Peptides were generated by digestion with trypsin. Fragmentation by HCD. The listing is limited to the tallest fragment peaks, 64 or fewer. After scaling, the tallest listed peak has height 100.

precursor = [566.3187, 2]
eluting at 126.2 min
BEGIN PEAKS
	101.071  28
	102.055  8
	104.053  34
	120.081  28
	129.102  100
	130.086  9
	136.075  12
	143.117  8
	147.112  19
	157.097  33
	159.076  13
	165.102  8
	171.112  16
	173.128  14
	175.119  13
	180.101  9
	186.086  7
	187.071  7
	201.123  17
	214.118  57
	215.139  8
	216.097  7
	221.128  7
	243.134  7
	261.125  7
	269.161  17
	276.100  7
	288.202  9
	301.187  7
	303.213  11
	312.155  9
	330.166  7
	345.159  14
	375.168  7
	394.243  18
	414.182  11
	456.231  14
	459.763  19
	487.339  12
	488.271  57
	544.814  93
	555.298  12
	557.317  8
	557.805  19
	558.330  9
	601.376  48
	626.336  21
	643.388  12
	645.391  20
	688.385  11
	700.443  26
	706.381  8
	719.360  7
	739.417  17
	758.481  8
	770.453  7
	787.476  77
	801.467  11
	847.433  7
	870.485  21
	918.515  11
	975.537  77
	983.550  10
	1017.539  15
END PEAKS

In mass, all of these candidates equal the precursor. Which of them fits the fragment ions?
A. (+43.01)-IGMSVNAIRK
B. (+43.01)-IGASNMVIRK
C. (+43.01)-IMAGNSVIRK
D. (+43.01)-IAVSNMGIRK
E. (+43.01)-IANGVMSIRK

Candidate A, (+43.01)-IGMSVNAIRK. Per candidate, the matched b and y ions number 14 for A, 8 for B, 5 for C, 5 for D and 5 for E.

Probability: 0.99
Peak annotations:
104.053	M immonium
129.102	a1
130.086	y1-NH3
147.112	y1
157.097	b1
186.086	internal-NA
214.118	b2
276.100	internal-GMS
303.213	y2
345.159	b3
375.168	internal-GMSV
394.243	y7²⁺
414.182	b4-H2O
459.763	y8²⁺
487.339	y4
488.271	y9²⁺
557.317	parent-H2O²⁺
557.805	parent-NH3²⁺
601.376	y5
700.443	y6
770.453	y7-NH3
787.476	y7
918.515	y8
975.537	y9
Probably mixed in: ASQAGQTALMLAVSHGR (3+, m/z 566.63): b2 159.076, y1 175.119, y4 456.231, y5 555.298, y6 626.336, y7 739.417, y9 983.550